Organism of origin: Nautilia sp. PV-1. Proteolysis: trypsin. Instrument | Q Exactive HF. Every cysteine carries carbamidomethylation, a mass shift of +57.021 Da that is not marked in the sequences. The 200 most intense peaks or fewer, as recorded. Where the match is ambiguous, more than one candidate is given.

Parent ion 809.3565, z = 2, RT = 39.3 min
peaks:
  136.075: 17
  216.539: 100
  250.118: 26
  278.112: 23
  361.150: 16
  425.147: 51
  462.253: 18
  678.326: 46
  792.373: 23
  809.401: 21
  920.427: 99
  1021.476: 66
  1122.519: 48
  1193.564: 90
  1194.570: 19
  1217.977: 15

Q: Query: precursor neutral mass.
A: 1616.698 Da = 2 × (m/z − 1.00728).

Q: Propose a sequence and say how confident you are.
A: NYM(+15.99)ATTGANTDSVEK
Reliability: almost certain

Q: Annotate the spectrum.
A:
mz,ion
462.25,y4
678.33,y6
792.37,y7
920.43,y9
1021.48,y10
1122.52,y11
1193.56,y12
278.11,b2
425.15,b3
361.15,b3-CH4SO
250.12,a2
136.08,Imm-Y
1194.57,y12 M+1

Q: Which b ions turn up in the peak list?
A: b2 and b3.

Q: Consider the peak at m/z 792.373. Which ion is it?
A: At m/z 792.373 the ion is y7, which denotes the last 7 residues (NTDSVEK), charge 1+.